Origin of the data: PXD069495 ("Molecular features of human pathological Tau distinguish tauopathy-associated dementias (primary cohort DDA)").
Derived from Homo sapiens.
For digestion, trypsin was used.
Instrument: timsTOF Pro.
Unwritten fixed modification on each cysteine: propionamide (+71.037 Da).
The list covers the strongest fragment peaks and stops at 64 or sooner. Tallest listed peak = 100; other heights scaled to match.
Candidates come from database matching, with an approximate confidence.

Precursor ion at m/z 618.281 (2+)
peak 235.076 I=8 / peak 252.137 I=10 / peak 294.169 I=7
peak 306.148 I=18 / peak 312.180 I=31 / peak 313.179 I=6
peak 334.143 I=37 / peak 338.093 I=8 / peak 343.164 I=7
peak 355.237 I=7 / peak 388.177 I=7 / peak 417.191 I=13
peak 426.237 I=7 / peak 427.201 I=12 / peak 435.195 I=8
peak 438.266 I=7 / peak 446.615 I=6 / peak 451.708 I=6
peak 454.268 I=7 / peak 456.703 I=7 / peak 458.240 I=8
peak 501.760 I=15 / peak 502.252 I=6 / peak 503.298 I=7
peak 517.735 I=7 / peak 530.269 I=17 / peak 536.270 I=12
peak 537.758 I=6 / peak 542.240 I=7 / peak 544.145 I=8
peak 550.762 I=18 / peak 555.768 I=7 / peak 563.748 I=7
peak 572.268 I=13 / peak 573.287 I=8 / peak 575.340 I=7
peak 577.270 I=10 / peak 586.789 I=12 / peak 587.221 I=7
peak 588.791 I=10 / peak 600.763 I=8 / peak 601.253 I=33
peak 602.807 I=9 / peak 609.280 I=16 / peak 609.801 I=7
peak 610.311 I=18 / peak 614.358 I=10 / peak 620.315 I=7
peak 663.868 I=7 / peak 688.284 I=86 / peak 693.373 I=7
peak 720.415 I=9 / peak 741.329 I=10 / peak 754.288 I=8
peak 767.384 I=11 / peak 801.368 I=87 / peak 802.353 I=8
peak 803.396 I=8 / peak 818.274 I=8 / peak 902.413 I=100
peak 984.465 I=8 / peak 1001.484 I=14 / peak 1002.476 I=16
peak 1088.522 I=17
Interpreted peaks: [(235.076, "b2"), (294.169, "y2-H2O"), (306.148, "a3"), (312.180, "y2"), (334.143, "b3"), (427.201, "y3"), (435.195, "b4"), (451.708, "y7^2"), (530.269, "b5-H2O"), (601.253, "y4"), (609.280, "precursor-H2O^2"), (688.284, "y5"), (801.368, "y6"), (902.413, "y7"), (984.465, "y8-NH3"), (1001.484, "y8"), (1088.522, "y9")]
Peptide call: M[+15.9949]SVTLSCDHR
How sure: very strong
Protein's organism: Homo sapiens
Precursor neutral mass: 1234.547 Da
Specificity: one end was not made by the enzyme
Stretches of unproven order: H9-R10